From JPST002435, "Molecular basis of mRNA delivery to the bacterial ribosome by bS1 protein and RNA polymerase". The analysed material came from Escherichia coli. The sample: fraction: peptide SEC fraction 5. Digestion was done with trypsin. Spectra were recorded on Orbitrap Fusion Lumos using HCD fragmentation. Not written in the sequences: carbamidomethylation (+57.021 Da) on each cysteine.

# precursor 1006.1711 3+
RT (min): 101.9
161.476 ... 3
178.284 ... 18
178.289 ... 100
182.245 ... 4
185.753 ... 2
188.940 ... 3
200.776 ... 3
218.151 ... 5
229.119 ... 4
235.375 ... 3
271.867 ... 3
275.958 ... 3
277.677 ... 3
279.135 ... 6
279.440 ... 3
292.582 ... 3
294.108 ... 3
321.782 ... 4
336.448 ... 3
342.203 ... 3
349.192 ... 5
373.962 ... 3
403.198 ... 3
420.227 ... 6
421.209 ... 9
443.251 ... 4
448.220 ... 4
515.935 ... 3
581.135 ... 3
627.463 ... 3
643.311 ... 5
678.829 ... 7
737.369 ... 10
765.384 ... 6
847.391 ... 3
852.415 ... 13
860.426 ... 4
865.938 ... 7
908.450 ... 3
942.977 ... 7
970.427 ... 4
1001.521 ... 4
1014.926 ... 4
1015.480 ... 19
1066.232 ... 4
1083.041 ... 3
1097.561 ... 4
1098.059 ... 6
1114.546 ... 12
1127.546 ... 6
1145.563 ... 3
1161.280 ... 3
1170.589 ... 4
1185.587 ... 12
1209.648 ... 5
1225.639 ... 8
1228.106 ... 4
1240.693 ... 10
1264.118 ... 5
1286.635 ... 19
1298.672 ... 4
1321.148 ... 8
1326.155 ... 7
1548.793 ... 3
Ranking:
- DLLTQCEATIASAVSAVTAVYSTE(+14.02)TAMAK: 0.40
What each peak is:
161.476 ... 3 = none
178.284 ... 18 = none
178.289 ... 100 = none
182.245 ... 4 = none
185.753 ... 2 = none
188.940 ... 3 = none
200.776 ... 3 = none
218.151 ... 5 = y_2
229.119 ... 4 = b_2
235.375 ... 3 = none
271.867 ... 3 = none
275.958 ... 3 = none
277.677 ... 3 = none
279.135 ... 6 = none
279.440 ... 3 = none
292.582 ... 3 = none
294.108 ... 3 = none
321.782 ... 4 = none
336.448 ... 3 = none
342.203 ... 3 = b_3
349.192 ... 5 = y_3
373.962 ... 3 = none
403.198 ... 3 = y_4-17
420.227 ... 6 = y_4
421.209 ... 9 = internal-AVYS
443.251 ... 4 = b_4
448.220 ... 4 = none
515.935 ... 3 = none
581.135 ... 3 = none
627.463 ... 3 = none
643.311 ... 5 = none
678.829 ... 7 = none
737.369 ... 10 = none
765.384 ... 6 = y_7
847.391 ... 3 = none
852.415 ... 13 = y_8
860.426 ... 4 = none
865.938 ... 7 = none
908.450 ... 3 = none
942.977 ... 7 = none
970.427 ... 4 = none
1001.521 ... 4 = none
1014.926 ... 4 = none
1015.480 ... 19 = y_9
1066.232 ... 4 = none
1083.041 ... 3 = none
1097.561 ... 4 = none
1098.059 ... 6 = none
1114.546 ... 12 = y_10
1127.546 ... 6 = b_10-18
1145.563 ... 3 = b_10
1161.280 ... 3 = none
1170.589 ... 4 = none
1185.587 ... 12 = y_11
1209.648 ... 5 = none
1225.639 ... 8 = none
1228.106 ... 4 = none
1240.693 ... 10 = none
1264.118 ... 5 = none
1286.635 ... 19 = y_12
1298.672 ... 4 = none
1321.148 ... 8 = none
1326.155 ... 7 = none
1548.793 ... 3 = none